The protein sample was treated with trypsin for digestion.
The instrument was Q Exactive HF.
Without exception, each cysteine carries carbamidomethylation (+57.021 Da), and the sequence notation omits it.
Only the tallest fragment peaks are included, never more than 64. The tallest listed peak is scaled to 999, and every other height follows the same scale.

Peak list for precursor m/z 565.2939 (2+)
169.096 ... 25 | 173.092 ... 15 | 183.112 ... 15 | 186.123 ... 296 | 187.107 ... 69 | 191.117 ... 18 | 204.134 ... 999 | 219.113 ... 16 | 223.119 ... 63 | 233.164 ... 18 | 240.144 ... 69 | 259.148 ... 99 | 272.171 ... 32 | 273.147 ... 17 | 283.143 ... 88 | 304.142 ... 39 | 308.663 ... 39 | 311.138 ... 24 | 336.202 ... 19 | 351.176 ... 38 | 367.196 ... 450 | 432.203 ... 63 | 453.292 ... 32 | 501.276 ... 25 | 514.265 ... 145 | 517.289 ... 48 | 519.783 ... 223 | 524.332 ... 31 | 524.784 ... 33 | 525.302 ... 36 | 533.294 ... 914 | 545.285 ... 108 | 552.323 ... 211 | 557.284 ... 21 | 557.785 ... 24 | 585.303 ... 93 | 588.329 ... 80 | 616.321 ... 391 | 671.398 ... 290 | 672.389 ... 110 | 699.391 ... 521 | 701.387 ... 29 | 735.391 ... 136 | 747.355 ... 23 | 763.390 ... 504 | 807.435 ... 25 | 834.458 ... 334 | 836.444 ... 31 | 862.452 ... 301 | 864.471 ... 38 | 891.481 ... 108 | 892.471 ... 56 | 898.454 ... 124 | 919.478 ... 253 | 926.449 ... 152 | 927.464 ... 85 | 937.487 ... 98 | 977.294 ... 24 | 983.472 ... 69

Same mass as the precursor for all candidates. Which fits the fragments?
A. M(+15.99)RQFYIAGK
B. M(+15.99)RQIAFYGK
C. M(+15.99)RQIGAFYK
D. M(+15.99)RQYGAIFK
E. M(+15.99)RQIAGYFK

B: M(+15.99)RQIAFYGK.

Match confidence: confident, 99%
Fragment annotation:
m/z 186.123: y2-H2O
m/z 187.107: y2-NH3
m/z 204.134: y2
m/z 240.144: b2-CH4SO
m/z 273.147: b4(2+)
m/z 304.142: b2
m/z 308.663: b5(2+)
m/z 367.196: y3
m/z 432.203: b3
m/z 514.265: y4
m/z 517.289: a4
m/z 533.294: parent-CH4SO(2+)
m/z 545.285: b4
m/z 552.323: b5-CH4SO
m/z 585.303: y5
m/z 588.329: a5
m/z 616.321: b5
m/z 699.391: b6-CH4SO
m/z 735.391: a6
m/z 763.390: b6
m/z 862.452: b7-CH4SO
m/z 898.454: a7
m/z 919.478: b8-CH4SO
m/z 926.449: b7
m/z 983.472: b8